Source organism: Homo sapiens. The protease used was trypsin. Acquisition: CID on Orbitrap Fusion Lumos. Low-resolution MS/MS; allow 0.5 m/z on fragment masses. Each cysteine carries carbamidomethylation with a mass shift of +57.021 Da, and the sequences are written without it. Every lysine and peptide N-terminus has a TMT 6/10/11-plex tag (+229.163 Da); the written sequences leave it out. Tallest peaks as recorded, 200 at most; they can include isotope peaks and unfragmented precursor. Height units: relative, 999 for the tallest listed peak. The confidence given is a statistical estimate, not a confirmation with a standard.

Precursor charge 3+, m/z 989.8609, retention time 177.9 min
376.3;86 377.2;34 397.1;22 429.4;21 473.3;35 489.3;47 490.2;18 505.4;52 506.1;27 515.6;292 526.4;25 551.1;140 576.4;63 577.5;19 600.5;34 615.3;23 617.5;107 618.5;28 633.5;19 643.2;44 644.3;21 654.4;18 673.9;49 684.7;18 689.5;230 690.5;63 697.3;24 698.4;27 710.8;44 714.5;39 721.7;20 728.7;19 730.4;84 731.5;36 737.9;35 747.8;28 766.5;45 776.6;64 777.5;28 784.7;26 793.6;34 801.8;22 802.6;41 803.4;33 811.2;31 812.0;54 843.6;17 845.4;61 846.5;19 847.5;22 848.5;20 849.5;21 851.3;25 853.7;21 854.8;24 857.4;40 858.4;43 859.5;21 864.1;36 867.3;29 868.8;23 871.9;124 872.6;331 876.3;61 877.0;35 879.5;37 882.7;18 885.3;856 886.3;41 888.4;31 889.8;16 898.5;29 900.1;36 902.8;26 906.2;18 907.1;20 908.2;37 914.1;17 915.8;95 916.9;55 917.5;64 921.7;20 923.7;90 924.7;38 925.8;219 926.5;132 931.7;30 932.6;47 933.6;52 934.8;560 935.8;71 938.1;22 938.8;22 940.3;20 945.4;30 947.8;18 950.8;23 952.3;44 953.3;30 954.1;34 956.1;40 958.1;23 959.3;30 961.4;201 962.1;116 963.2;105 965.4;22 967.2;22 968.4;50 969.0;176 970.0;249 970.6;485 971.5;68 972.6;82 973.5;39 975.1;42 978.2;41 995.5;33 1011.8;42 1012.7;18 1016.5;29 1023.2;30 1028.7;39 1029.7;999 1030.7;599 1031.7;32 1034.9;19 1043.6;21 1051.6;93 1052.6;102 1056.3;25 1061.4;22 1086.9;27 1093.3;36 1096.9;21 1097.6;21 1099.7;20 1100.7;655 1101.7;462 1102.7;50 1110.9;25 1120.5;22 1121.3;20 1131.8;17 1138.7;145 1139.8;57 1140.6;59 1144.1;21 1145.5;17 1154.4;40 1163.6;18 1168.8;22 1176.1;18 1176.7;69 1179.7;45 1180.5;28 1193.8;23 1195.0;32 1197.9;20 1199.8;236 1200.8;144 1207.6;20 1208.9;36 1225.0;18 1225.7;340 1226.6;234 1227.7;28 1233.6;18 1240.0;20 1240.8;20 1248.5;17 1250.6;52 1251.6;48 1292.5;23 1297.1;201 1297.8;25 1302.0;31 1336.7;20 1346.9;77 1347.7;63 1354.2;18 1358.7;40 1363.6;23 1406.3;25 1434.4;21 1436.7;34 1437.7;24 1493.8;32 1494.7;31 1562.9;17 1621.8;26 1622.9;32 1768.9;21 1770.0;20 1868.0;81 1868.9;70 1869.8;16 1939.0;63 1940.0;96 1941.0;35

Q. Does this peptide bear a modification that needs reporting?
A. Yes. Modification entry: oxidation on M6.

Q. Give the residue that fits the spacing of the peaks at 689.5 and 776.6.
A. The spacing of 87.1 matches serine (S), whose residue mass is 87.0.

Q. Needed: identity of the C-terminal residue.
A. The residue is lysine (K).

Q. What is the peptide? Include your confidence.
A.
1) FQALSM(+15.99)QSSPNGQFVAPSDIQLK - 99%

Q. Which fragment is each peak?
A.
- 376.3: y1
- 489.3: y2
- 490.2: y2 isotope
- 505.4: b2
- 515.6: y7(2+)
- 551.1: y8(2+)
- 576.4: b3
- 577.5: b3 isotope
- 617.5: y3
- 618.5: y3 isotope
- 689.5: b4
- 690.5: b4 isotope
- 730.4: y4
- 731.5: y4 isotope
- 766.5: y12(2+)
- 776.6: b5
- 777.5: b5 isotope
- 871.9: y14(2+)
- 885.3: b14(2+)
- 915.8: y15(2+)
- 923.7: b6
- 924.7: b6 isotope
- 925.8: b15-18(2+)
- 932.6: y6
- 934.8: b15(2+)
- 970.0: b16(2+)
- 1029.7: y7
- 1030.7: y7 isotope
- 1051.6: b7
- 1100.7: y8
- 1101.7: y8 isotope
- 1138.7: b8
- 1139.8: b8 isotope
- 1199.8: y9
- 1200.8: y9 isotope
- 1207.6: b9-18
- 1225.7: b9
- 1226.6: b9 isotope
- 1297.1: b22(2+)
- 1346.9: y10
- 1347.7: y10 isotope
- 1436.7: b11
- 1437.7: b11 isotope
- 1493.8: b12
- 1494.7: b12 isotope
- 1621.8: b13
- 1622.9: b13 isotope
- 1768.9: b14
- 1770.0: b14 isotope
- 1868.0: b15
- 1868.9: b15 isotope
- 1939.0: b16

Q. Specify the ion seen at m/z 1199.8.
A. What appears at m/z 1199.8 is y9, namely the last 9 residues (VAPSDIQLK), charge 1+.